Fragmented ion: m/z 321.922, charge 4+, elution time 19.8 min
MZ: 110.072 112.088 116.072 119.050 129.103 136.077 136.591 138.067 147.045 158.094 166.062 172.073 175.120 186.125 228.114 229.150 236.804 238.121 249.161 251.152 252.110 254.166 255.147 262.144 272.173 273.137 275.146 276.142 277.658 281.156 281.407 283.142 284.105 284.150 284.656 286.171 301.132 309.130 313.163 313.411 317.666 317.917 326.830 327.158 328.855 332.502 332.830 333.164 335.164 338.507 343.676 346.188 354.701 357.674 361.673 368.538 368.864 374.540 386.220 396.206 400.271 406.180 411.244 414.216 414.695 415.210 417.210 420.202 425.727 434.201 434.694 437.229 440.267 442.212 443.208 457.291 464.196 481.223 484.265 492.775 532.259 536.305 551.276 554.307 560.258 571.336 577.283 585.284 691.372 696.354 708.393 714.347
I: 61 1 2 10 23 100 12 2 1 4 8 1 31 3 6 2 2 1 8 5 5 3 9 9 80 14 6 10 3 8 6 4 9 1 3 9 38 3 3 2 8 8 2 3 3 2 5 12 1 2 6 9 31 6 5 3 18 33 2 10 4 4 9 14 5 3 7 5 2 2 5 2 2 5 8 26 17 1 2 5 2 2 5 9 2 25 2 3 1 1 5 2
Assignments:
| m/z | ion |
|---|---|
| 175.120 | y1+ |
| 272.173 | y2+ |
| 136.591 | y2++ |
| 400.271 | y3+ |
| 457.291 | y4+ |
| 229.150 | y4++ |
| 571.336 | y5+ |
| 286.171 | y5++ |
| 708.393 | y6+ |
| 354.701 | y6++ |
| 236.804 | y6+++ |
| 411.244 | y7++ |
| 492.775 | y8++ |
| 328.855 | y8+++ |
| 374.540 | y9+++ |
| 281.156 | y9++++ |
| 301.132 | b2+ |
| 464.196 | b3+ |
| 577.283 | b4+ |
| 714.347 | b5+ |
| 357.674 | b5++ |
| 414.695 | b6++ |
| 443.208 | b7++ |
| 338.507 | b8+++ |
| 158.094 | y1-NH3+ |
| 255.147 | y2-NH3+ |
| 440.267 | y4-NH3+ |
| 554.307 | y5-NH3+ |
| 277.658 | y5-NH3++ |
| 691.372 | y6-NH3+ |
| 346.188 | y6-NH3++ |
| 484.265 | y8-NH3++ |
| 406.180 | b6-NH3++ |
| 434.201 | b7-H2O++ |
| 434.694 | b7-NH3++ |
| 273.137 | a2+ |
| 317.666 | prec-NH3++++ |
| 172.073 | internal NG |
| 186.125 | internal GK |
| 251.152 | internal IH |
| 252.110 | internal HN |
| 309.130 | internal HNG |
| 414.216 | internal HYI |
| 437.229 | internal HNGK |
| 551.276 | internal HYIH |
| 110.072 | H immonium |
| 112.088 | R-NH3 immonium |
| 136.077 | Y immonium |
| 281.407 | y9++++ 13C |
| 317.917 | prec-NH3++++ 13C |
Candidate sequences:
- YHYIHNGKPR (0.99)
Mods: none
Monoisotopic mass: 1283.6523 Da
Explained intensity: 75%
Cleavages seen: 9 of 9
From protein: Protein kinase C-binding protein NELL1 (NELL1, Q92832)
Position in protein: 127-136
Taxon: Homo sapiens
Neutral mass: 1283.659 Da
Order taken from the database: none

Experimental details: Organism of origin: Homo sapiens. Peptides were produced with trypsin as the protease. Fragment ions were generated by HCD.